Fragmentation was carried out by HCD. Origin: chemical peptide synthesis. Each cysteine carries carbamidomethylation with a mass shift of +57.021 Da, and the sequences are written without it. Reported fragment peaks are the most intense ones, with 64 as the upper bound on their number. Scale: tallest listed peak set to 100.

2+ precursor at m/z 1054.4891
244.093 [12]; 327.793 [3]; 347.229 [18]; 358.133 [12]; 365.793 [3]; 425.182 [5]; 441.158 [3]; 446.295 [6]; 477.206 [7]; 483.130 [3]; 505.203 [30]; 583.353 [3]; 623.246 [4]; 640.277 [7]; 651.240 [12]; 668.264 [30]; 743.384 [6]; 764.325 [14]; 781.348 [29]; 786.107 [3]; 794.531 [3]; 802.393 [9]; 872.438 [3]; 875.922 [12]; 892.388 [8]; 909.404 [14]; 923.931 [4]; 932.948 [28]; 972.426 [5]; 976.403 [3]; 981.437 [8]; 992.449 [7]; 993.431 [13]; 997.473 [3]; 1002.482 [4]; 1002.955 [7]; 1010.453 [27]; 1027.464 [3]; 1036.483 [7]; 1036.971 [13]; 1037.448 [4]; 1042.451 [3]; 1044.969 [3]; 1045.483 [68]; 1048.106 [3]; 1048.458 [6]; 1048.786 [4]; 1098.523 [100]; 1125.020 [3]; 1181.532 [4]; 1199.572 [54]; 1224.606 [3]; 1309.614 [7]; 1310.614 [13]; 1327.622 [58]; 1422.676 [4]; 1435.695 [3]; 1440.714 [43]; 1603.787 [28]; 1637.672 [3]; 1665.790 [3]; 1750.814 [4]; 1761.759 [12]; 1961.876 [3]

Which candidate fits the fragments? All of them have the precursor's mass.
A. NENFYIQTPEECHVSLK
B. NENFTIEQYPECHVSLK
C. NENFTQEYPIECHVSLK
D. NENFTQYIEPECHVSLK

Best fit: A
Matches (b and y ions) = 25 for A, 17 for B, 17 for C and 19 for D.

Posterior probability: 99%
Annotated peaks:
b2 244.093
y3 347.229
b3 358.133
int NFY 425.182
y4 446.295
a4 477.206
b4 505.203
y5 583.353
b5-NH3 651.240
b5 668.264
y6 743.384
b6-NH3 764.325
b6 781.348
y13^2 802.393
y7 872.438
y14^2 875.922
b7-NH3 892.388
b7 909.404
y15-H2O^2 923.931
y15^2 932.948
b16-H2O^2 972.426
b16^2 981.437
b8-H2O 992.449
b8-NH3 993.431
y16^2 997.473
b8 1010.453
p-H2O^2 1045.483
y9 1098.523
y10 1199.572
y11-H2O 1309.614
y11-NH3 1310.614
y11 1327.622
y12-H2O 1422.676
y12 1440.714
y13 1603.787
y14 1750.814
b14 1761.759
b16 1961.876